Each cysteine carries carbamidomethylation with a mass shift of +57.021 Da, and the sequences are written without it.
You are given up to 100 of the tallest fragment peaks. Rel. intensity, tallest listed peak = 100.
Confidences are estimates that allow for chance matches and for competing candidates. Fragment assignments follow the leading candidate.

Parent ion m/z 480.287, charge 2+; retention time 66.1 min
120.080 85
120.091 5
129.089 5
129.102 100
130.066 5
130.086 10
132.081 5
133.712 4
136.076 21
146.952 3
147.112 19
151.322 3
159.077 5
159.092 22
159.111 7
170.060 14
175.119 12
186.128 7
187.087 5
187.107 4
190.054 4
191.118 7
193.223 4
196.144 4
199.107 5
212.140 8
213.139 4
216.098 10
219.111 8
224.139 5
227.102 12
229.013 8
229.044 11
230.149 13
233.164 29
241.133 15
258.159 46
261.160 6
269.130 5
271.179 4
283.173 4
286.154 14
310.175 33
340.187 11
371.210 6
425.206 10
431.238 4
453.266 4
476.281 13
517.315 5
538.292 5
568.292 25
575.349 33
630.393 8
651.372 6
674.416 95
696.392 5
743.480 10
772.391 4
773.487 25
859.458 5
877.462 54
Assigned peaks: {"674.416": "y6", "258.159": "a2", "575.349": "y5", "773.487": "y7", "159.092": "immonium W", "286.154": "b2", "476.281": "y4", "175.119": "y1", "271.179": "y2-NH3"}
Peptide: WVVVSTLR [0.99]
Monoisotopic mass: 958.5600 Da | Share of listed intensity explained: 28% | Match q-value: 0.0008 | From protein: BCAS3 microtubule associated cell migration factor (BCAS3, Q9H6U6) | Protein positions: 419-426 | Stretches of unproven order: S5-L7

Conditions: Sample species: Homo sapiens. Conditions of this sample: material: frontal cortex; clinical group: Alzheimer's disease. Digestion: trypsin. Instrument: Orbitrap Eclipse, HCD.